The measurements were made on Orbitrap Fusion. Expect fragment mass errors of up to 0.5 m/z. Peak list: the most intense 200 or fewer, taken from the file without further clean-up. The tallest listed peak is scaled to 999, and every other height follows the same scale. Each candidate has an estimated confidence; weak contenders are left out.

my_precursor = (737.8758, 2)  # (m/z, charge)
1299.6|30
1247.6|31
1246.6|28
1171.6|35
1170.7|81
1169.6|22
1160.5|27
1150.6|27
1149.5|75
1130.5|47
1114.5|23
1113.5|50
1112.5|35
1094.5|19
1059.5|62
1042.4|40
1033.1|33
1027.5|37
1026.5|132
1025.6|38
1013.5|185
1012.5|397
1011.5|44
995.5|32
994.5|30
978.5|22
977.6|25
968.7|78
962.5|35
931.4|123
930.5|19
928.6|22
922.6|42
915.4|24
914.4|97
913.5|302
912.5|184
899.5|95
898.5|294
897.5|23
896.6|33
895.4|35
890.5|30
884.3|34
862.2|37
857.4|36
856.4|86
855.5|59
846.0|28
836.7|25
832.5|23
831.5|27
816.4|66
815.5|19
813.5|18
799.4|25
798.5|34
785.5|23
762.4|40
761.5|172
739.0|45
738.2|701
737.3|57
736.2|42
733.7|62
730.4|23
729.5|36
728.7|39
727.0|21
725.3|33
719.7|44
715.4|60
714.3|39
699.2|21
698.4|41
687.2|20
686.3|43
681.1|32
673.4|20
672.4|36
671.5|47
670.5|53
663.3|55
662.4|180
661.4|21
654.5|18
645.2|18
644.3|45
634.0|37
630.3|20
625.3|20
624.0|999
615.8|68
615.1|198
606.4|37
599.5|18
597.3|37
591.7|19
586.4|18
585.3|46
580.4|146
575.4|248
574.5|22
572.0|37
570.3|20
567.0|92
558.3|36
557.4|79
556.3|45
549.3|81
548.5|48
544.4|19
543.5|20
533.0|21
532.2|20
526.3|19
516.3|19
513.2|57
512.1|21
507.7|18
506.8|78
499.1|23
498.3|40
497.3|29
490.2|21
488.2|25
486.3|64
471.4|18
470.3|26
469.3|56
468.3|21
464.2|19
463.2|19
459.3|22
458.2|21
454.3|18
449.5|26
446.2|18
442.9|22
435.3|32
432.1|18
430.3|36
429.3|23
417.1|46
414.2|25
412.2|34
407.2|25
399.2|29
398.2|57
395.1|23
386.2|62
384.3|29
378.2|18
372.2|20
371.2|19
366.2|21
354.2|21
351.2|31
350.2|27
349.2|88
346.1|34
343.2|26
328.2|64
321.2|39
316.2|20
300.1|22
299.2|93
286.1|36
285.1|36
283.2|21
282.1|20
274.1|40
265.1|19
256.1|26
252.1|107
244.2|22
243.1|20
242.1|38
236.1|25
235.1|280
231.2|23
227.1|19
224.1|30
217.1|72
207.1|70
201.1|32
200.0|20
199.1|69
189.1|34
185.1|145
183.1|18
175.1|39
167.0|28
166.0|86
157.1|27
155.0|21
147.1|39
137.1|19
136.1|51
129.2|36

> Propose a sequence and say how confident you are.
LDPHNHVLYSNR(+10.01) 0.99

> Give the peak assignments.
mz,ion
185.1,y1
299.2,y2
386.2,y3
549.3,y4
662.4,y5
761.5,y6
898.5,y7
1012.5,y8
575.4,y9++
1246.6,y10
624.0,y10++
714.3,b6
532.2,y4-NH3
994.5,y8-H2O
995.5,y8-NH3
201.1,a2
435.3,a4
136.1,imm Y
663.3,y5 isotope
762.4,y6 isotope
899.5,y7 isotope
1013.5,y8 isotope